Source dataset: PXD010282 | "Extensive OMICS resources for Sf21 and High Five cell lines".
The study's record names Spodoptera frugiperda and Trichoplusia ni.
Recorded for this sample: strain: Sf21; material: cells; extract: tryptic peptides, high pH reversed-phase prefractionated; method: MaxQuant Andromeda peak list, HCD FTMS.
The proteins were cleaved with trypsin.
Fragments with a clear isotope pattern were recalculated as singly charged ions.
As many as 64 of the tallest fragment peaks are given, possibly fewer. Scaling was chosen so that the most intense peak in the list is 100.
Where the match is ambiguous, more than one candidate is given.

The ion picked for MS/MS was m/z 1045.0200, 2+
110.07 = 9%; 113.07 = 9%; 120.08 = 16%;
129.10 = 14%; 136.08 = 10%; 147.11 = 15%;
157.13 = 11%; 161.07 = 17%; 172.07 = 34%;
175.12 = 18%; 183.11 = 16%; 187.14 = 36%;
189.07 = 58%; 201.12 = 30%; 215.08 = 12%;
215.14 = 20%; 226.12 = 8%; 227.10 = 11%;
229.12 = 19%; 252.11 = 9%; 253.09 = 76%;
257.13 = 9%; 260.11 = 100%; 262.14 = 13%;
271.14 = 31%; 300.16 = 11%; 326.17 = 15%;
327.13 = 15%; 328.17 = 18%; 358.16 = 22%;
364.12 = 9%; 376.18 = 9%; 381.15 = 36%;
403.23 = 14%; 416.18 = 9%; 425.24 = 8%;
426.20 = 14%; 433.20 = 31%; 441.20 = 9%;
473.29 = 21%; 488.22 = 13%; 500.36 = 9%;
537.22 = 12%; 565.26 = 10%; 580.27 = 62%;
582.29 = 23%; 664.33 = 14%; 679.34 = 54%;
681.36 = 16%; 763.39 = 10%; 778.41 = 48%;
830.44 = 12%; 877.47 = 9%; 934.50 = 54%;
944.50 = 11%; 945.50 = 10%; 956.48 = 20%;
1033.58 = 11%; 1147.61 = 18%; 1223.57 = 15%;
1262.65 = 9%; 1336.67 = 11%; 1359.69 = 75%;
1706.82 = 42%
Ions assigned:
b3 260.11
y13 1359.69
y5 580.27
b2 189.07
y6 679.34
y9 934.50
y7 778.41
internal-GN 172.07
y4 433.20
internal-NVG 271.14
internal-LN(+0.98)-CO 201.12
internal-PDNVGV 582.29
internal-N(+0.98)LE 358.16
internal-LN(+0.98) 229.12
y11 1147.61
a2 161.07
immonium F 120.08
y1 147.11
internal-PDN 327.13
internal-PDNV 426.20
internal-VVFG 403.23
y1-H2O 129.10
y2 262.14
b5 488.22
internal-ALN(+0.98) 300.16
internal-EP 227.10
y10 1033.58
y4-NH3 416.18
y12 1262.65
y3 376.18
Top hit: GMALN(+0.98)LEPDNVGVVVFGNDK, probability 0.98
Mods: deamidation on N5; Formula: C91H145N23O31S; Calculated monoisotopic mass: 2088.0198 Da; Error: +2.7 ppm; Intensity explained: 60%; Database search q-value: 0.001; Precursor neutral mass: 2088.025 Da